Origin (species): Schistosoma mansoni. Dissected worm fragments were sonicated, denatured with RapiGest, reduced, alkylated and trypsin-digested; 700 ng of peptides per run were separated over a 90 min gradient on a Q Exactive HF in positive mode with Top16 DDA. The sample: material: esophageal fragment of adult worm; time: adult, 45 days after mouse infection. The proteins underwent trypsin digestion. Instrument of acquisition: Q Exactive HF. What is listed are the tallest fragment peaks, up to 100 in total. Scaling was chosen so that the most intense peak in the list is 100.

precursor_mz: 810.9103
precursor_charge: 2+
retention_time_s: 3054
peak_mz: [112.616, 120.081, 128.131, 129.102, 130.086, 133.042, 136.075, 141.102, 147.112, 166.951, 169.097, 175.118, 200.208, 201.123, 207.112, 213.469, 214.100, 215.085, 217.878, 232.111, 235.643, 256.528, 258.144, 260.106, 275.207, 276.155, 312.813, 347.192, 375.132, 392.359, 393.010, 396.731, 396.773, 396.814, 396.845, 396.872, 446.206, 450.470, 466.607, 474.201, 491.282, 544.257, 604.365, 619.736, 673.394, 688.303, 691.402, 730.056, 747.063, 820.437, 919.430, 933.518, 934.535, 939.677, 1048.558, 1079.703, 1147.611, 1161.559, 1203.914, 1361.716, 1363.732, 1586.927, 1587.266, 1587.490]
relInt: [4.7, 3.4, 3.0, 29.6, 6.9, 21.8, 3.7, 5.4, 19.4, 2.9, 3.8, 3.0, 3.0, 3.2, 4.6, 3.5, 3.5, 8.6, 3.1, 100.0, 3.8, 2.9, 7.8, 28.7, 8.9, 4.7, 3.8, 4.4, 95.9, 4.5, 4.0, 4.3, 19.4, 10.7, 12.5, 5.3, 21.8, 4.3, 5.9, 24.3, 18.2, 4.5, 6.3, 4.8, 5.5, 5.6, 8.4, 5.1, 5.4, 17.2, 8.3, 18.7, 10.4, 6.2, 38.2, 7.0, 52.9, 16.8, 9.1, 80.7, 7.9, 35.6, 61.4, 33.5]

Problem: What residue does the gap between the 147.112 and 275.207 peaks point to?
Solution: The residue matching the gap of 128.095 is lysine (K), residue mass 128.095.

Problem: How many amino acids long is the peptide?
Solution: Residues: 14.

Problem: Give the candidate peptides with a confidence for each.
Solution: C(cam)VDVVDIESITDKK
ID confidence: secure
Next best: none

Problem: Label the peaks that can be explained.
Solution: 232.11 (a2) | 375.13 (b3) | 1361.72 (y12) | 1147.61 (y10) | 1048.56 (y9) | 129.10 (y1-H2O) | 260.11 (b2) | 474.20 (b4) | 446.21 (a4) | 133.04 (a1) | 147.11 (y1) | 933.52 (y8) | 491.28 (y4) | 820.44 (y7) | 275.21 (y2) | 691.40 (y6) | 130.09 (y1-NH3) | 604.37 (y5) | 688.30 (b6) | 673.39 (y6-H2O) | 201.12 (SI internal)

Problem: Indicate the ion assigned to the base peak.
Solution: It is a2 at m/z 232.111: the first 2 residues (CV), charge 1+, minus CO.

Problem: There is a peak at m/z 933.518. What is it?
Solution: That's y8 at m/z 933.518, in other words the last 8 residues (IESITDKK), charge 1+.

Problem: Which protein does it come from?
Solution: CDGSH iron-sulfur domain-containing protein 2 homologue (Q15ES6), residues 79 to 92.

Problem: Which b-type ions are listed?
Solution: b2, b3, b4 and b6.